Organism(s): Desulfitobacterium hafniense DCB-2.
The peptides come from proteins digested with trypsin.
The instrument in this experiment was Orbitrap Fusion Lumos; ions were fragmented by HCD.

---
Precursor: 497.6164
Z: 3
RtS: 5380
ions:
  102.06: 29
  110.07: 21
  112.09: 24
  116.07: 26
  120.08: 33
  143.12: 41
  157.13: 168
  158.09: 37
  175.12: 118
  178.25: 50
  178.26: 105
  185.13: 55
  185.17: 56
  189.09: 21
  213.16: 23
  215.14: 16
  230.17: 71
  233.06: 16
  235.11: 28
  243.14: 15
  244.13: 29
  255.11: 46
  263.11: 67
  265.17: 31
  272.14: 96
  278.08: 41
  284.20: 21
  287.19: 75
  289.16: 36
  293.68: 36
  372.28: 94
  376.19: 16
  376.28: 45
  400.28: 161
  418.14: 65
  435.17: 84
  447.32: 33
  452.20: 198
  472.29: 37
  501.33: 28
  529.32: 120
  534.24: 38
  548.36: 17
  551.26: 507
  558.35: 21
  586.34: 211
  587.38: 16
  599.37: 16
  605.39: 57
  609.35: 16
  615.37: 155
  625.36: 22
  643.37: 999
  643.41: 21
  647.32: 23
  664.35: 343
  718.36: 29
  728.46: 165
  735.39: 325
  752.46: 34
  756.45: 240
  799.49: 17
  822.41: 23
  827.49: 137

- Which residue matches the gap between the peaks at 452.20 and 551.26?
  The distance between the peaks is 99.06, which fits the residue mass of valine (V), 99.07.

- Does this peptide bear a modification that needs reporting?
  Yes, it has a TMT 6/10/11-plex tag on the N-terminus and dioxidation on M10.

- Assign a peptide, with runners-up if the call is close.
  * (+229.16)-GLEGGIALVM(+31.99)NR: 90%

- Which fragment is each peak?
  102.06 immonium E, 112.09 immonium R-17, 157.13 internal IA-28, 158.09 y1-17, 175.12 y1, 185.13 internal IA, 185.17 internal LV-28, 213.16 internal LV, 215.14 internal LE-28, 230.17 whole tag, 235.11 internal VM(+31.99)-28, 243.14 internal LE, 263.11 internal VM(+31.99), 272.14 y2-17, 278.08 internal M(+31.99)N, 284.20 internal ALV, 287.19 b1, 289.16 y2, 372.28 a2, 376.19 internal LVM(+31.99), 400.28 b2, 435.17 y3-17, 452.20 y3, 501.33 a3, 529.32 b3, 534.24 y4-17, 551.26 y4, 558.35 a4, 586.34 b4, 615.37 a5, 625.36 b5-18, 643.37 b5, 647.32 y5-17, 664.35 y5, 718.36 y6-17, 728.46 a6, 735.39 y6, 756.45 b6, 827.49 b7

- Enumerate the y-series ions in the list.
  y1, y2, y3, y4, y5 and y6.